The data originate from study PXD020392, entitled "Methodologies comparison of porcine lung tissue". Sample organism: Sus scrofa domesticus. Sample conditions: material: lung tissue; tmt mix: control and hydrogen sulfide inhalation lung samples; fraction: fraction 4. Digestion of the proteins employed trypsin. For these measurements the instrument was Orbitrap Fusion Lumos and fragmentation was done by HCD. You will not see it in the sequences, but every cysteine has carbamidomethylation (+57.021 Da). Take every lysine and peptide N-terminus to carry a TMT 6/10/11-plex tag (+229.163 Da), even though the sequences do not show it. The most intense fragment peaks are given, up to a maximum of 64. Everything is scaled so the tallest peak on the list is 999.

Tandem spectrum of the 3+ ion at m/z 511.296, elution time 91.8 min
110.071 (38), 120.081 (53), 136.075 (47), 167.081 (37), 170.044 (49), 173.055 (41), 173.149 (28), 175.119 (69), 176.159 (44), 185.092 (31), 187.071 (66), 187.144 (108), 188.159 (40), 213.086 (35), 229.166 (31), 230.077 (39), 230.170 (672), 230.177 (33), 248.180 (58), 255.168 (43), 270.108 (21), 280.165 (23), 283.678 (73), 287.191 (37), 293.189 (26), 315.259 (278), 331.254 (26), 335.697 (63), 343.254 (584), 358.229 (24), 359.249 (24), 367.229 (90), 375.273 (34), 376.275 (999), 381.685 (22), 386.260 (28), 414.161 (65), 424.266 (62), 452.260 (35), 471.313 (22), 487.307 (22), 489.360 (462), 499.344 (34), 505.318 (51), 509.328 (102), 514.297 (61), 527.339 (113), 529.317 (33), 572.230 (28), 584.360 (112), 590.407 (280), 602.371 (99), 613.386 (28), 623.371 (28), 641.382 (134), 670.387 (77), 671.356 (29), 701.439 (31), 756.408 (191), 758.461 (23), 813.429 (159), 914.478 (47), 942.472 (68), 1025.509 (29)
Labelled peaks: 376.275 (y1 +K) | 489.360 (y2 +L) | 590.407 (y3 +T) | 343.254 (b1 +I) | 527.339 (b3 +PS) | 584.360 (b4 +G) | 641.382 (b5 +G) | 756.408 (b6 +D) | 813.429 (b7 +G) | 942.472 (b8 +E) | 359.249 (y1-NH3) | 287.191 (y3-NH3²⁺) | 701.439 (y4-H2O) | 758.461 (y5-H2O) | 509.328 (b3-H2O) | 623.371 (b5-H2O) | 1025.509 (b9-H2O) | 315.259 (a1) | 499.344 (a3) | 613.386 (a5) | 914.478 (a8) | 167.081 (internal PS-H2O) | 173.055 (internal GD) | 185.092 (internal PS) | 187.071 (internal GE) | 230.077 (internal GGD) | 414.161 (internal PSGGD) | 230.170 (intact tag)
Match: IPSGGDGETLK
Reliability: 0.99
Close rivals: none in contention
PTMs: only the fixed ones; Formula: C61[13C]8H116N14[15N]2O22; Theoretical neutral mass: 1530.8659 Da; Matched intensity: 74%; Backbone bonds with an ion: 9 of 10; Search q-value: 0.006; Measured neutral mass: 1530.866 Da; Order not fixed by the main ion series: P2-S3